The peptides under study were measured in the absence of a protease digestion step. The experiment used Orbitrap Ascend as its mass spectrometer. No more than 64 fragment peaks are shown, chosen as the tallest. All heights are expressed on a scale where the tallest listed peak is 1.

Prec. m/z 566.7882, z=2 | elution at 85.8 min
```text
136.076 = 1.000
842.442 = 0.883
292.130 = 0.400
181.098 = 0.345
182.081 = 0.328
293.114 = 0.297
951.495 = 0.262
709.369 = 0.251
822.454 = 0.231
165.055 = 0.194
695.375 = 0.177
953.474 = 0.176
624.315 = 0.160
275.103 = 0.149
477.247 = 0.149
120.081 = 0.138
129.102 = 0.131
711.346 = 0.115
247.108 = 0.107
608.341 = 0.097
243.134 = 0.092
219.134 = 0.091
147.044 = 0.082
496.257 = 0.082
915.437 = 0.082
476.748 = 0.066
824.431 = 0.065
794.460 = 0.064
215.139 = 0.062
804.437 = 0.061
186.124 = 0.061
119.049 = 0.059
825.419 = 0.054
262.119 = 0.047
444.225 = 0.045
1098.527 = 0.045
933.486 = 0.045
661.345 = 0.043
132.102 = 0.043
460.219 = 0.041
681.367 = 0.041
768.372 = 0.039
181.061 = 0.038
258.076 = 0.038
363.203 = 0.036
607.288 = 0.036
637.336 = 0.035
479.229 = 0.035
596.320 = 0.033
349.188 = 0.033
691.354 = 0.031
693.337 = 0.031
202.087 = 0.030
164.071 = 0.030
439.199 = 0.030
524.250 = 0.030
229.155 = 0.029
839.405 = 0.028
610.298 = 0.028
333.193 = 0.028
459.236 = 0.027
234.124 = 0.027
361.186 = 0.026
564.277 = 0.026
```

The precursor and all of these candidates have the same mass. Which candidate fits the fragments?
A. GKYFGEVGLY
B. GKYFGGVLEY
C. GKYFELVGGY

Answer: B, GKYFGGVLEY.

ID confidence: 99%
Explained peaks: imm. F 120.081, imm. Y 136.076, y1-H2O 164.071, y1 182.081, b2 186.124, internal FGG 262.119, y2-H2O 293.114, b3 349.188, internal FGGV 361.186, b4-NH3 479.229, b4 496.257, b6 610.298, b7-H2O 691.354, b7 709.369, a8 794.460, b8-H2O 804.437, b8 822.454, b9-H2O 933.486, b9 951.495
Likely interfering peptide: YQFSKNFSL [z=2] - y1 132.102, y2 219.134, b2 292.130, b3 439.199, y5 608.341, y6 695.375, b6 768.372, y7 842.442, b7 915.437